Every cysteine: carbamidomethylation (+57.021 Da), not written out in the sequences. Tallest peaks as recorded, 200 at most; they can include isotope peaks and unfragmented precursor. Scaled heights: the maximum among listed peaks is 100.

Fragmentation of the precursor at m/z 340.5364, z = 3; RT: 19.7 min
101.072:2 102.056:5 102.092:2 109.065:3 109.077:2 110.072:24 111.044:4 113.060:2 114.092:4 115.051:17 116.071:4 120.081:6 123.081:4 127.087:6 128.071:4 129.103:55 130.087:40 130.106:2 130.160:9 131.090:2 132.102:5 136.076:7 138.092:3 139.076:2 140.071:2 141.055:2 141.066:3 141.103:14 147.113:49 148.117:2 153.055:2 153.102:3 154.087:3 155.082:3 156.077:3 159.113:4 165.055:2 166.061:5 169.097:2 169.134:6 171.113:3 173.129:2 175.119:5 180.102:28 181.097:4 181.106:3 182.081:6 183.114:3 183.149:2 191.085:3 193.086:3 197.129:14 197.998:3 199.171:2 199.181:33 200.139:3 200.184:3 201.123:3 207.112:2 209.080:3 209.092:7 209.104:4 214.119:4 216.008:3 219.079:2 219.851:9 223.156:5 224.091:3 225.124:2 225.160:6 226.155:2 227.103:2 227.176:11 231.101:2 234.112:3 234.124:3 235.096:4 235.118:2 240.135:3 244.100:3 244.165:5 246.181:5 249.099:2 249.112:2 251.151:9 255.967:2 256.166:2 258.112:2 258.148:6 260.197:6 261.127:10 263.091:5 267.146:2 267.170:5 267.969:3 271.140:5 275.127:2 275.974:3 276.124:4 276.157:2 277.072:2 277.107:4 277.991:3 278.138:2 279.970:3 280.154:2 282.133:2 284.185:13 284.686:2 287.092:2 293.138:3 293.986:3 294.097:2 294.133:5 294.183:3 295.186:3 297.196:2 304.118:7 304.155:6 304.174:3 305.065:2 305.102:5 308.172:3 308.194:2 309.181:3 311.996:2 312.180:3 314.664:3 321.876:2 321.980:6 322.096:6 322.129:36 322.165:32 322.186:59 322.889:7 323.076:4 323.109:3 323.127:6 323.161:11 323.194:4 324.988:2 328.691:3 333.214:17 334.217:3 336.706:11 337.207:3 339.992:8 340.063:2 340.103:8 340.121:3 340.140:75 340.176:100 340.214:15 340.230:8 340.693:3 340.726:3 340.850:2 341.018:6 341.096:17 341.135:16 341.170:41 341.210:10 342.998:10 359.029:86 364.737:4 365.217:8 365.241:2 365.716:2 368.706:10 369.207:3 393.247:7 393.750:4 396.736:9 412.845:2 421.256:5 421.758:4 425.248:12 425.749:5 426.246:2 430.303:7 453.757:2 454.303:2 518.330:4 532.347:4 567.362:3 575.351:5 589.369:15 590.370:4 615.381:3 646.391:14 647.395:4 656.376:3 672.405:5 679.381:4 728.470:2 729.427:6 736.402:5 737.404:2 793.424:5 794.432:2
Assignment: ILM[+15.9949]AK[+114.0429]SVK
Probability correct: 0.99
Formula: C44H82N12O13S
Mass error: +2.8 ppm
Bonds covered: 7 of 7
Organism: Homo sapiens
Peak identities: 147.113: y1, 246.181: y2, 333.214: y3, 575.351: y4, 646.391: y5, 793.424: y6, 453.757: y7++, 227.176: b2, 129.103: y1-H2O, 130.087: y1-NH3, 729.427: y6-CH4SO, 421.758: y7-CH4SO++, 199.181: a2, 130.106: y1-H2O 13C, 131.090: y1-NH3 13C, 148.117: y1 13C, 200.184: a2 13C, 334.217: y3 13C, 647.395: y5 13C, 794.432: y6 13C

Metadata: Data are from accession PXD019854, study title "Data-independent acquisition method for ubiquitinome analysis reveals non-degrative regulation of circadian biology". Sample origin: Homo sapiens. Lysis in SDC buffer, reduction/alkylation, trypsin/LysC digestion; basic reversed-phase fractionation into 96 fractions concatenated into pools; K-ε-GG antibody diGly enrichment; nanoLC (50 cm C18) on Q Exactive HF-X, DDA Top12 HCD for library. Experimental condition: strain: U2OS; material: cells; treatment: MG132 (proteasome inhibitor); dose: 10 µM; time: 4 h; medium: DMEM with 10% fetal bovine serum; extract: diGly (K-ε-GG) antibody enrichment; fraction: pool P2. The proteins had been digested by trypsin. Which fragmentation method? HCD.